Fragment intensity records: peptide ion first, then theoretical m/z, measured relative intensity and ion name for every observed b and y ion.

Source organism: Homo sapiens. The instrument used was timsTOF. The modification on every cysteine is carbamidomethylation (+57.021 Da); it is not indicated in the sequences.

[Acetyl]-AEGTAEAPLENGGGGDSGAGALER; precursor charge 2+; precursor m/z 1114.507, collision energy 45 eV
304.16: 72% [y2]
401.17: 38% [b4]
472.20: 43% [b5]
545.30: 41% [y5]
601.25: 39% [b6]
616.34: 37% [y6]
672.28: 67% [b7]
673.36: 71% [y7]
760.39: 67% [y8]
1217.55: 100% [y14]
1296.57: 51% [b14]
1556.73: 38% [y17]

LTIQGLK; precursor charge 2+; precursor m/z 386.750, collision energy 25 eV
215.14: 22% [b2]
317.22: 53% [y3]
445.28: 36% [y4]
513.30: 35% [b5]
558.36: 88% [y5]
659.41: 100% [y6]

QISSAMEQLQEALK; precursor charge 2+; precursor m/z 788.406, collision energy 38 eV
260.20: 66% [y2]
329.18: 100% [b3]
416.21: 41% [b4]
460.28: 54% [y4]
487.25: 35% [b5]
588.34: 83% [y5]
618.29: 57% [b6]
701.42: 40% [y6]
747.33: 39% [b7]
829.48: 39% [y7]
875.39: 54% [b8]
958.52: 46% [y8]
1089.56: 35% [y9]
1160.60: 26% [y10]
1247.63: 52% [y11]
1334.66: 35% [y12]

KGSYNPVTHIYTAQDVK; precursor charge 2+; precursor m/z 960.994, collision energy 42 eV
489.27: 100% [y4]
550.26: 38% [b5]
560.30: 29% [y5]
661.35: 45% [y6]
746.38: 36% [b7]
824.41: 48% [y7]
937.50: 67% [y8]
984.49: 49% [b9]
1074.56: 20% [y9]
1175.61: 30% [y10]
1371.73: 39% [y12]
1432.72: 32% [b13]

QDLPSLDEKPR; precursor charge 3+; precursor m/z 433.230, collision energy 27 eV
244.09: 9% [b2]
265.16: 20% [y4(2+)]
272.17: 16% [y2]
322.67: 13% [y5(2+)]
357.18: 4% [b3]
379.21: 28% [y6(2+)]
400.27: 20% [y3]
422.73: 17% [y7(2+)]
454.23: 16% [b4]
471.26: 32% [y8(2+)]
527.80: 9% [y9(2+)]
529.31: 64% [y4]
541.26: 7% [b5]
585.31: 13% [y10(2+)]
644.34: 100% [y5]
654.35: 10% [b6]
757.42: 38% [y6]
769.37: 3% [b7]
844.45: 25% [y7]
941.51: 10% [y8]

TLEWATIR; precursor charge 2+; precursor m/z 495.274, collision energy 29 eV
215.14: 35% [b2]
288.20: 43% [y2]
389.25: 50% [y3]
460.29: 61% [y4]
646.37: 63% [y5]
775.41: 100% [y6]
888.49: 19% [y7]

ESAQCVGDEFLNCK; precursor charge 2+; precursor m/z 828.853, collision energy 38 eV
288.12: 79% [b3]
307.14: 61% [y2]
416.18: 62% [b4]
421.19: 90% [y3]
534.27: 64% [y4]
576.21: 35% [b5]
675.28: 51% [b6]
681.34: 88% [y5]
732.30: 100% [b7]
810.38: 54% [y6]
925.41: 41% [y7]
976.37: 31% [b9]
982.43: 96% [y8]
1081.50: 32% [y9]
1123.44: 51% [b10]
1236.52: 28% [b11]
1241.53: 38% [y10]
1369.59: 32% [y11]
1527.66: 45% [y13]

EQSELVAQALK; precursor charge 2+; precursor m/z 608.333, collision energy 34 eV
258.11: 17% [b2]
260.20: 17% [y2]
331.23: 32% [y3]
345.14: 21% [b3]
459.29: 22% [y4]
474.18: 24% [b4]
530.33: 100% [y5]
587.27: 13% [b5]
629.40: 100% [y6]
742.48: 64% [y7]
757.37: 18% [b7]
871.52: 51% [y8]
958.56: 88% [y9]
1069.55: 12% [b10]

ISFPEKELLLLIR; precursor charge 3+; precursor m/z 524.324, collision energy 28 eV
288.20: 44% [y2]
401.29: 69% [y3]
499.34: 53% [y8(2+)]
514.37: 28% [y4]
612.39: 100% [y10(2+)]
627.46: 31% [y5]
685.92: 69% [y11(2+)]
702.38: 30% [b6]
729.44: 82% [y12(2+)]
740.54: 24% [y6]
831.42: 49% [b7]
869.58: 22% [y7]
944.51: 41% [b8]
997.68: 28% [y8]
1057.59: 41% [b9]
1223.77: 52% [y10]

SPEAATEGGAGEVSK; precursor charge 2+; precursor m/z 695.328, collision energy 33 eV
234.14: 25% [y2]
314.13: 75% [b3]
333.21: 66% [y3]
385.17: 61% [b4]
456.21: 64% [b5]
462.26: 71% [y4]
519.28: 48% [y5]
557.26: 23% [b6]
590.31: 54% [y6]
647.34: 22% [y7]
686.30: 61% [b7]
704.36: 45% [y8]
800.34: 64% [b9]
833.40: 100% [y9]
934.45: 91% [y10]
1005.48: 70% [y11]
1057.44: 42% [b12]
1076.52: 57% [y12]
1156.51: 29% [b13]
1205.56: 13% [y13]

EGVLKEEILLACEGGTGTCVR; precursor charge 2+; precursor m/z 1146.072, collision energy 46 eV
656.36: 64% [b6]
807.38: 44% [y8]
898.49: 47% [b8]
1011.57: 34% [b9]
1124.66: 85% [b10]
1167.49: 46% [y11]
1280.57: 36% [y12]
1484.77: 100% [b13]

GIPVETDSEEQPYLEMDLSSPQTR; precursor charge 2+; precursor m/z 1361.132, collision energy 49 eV
496.28: 88% [b5]
588.31: 100% [y5]
675.34: 69% [y6]
712.35: 79% [b7]
788.43: 69% [y7]
903.45: 64% [y8]
1163.54: 88% [y10]
1185.53: 74% [b11]
1282.58: 48% [b12]
1445.64: 63% [b13]
1536.74: 48% [y13]

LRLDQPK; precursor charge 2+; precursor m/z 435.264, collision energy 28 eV
244.17: 39% [y2]
270.19: 14% [b2]
372.22: 28% [y3]
383.28: 23% [b3]
487.25: 20% [y4]
498.30: 100% [b4]
600.34: 19% [y5]
626.36: 53% [b5]
723.41: 15% [b6]
756.44: 18% [y6]

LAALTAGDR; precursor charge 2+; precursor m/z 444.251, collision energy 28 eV
256.17: 27% [b3]
347.17: 22% [y3]
418.20: 68% [y4]
470.30: 7% [b5]
519.25: 100% [y5]
598.36: 18% [b7]
632.34: 20% [y6]
703.37: 74% [y7]
713.38: 18% [b8]
774.41: 67% [y8]